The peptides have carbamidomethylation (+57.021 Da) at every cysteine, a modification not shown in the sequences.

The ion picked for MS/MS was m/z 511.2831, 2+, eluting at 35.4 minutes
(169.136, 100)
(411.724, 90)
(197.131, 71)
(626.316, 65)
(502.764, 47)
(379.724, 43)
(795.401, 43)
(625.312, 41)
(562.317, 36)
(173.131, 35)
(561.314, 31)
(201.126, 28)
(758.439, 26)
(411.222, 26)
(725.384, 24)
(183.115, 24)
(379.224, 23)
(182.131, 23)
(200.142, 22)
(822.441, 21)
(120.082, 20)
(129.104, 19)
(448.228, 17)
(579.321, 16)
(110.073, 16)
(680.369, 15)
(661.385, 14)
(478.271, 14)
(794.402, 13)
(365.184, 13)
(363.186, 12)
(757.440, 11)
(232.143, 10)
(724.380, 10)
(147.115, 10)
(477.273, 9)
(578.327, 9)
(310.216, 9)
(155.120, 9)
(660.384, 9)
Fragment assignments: 129.10: y1-18, 147.12: y1, 173.13: a2, 183.12: b2-18, 201.13: b2, 310.22: internal PVL, 379.22: y7-64^2, 411.22: y7^2, 448.23: y4-64, 502.76: precursor-17^2, 561.31: y5-64, 625.31: y5, 660.38: y6-64, 724.38: y6, 757.44: y7-64
Rank 1: LSPVLAM(ox)M(ox)K
Conf.: 99%
Mods: oxidation on M7 and oxidation on M8
Chemical formula: C44H80N10O13S2
Mass error: +16.5 ppm
Share of listed intensity explained: 32%
Cleavages seen: 4 of 8
Precursor neutral mass: 1020.552 Da
Residues the ladder does not order: L1-S2, L5-M8

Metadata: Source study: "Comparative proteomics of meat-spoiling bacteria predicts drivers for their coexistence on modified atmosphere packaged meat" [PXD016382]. Proteins were subjected to digestion with trypsin. Fragmentation by HCD; spectra measured on Q Exactive HF-X.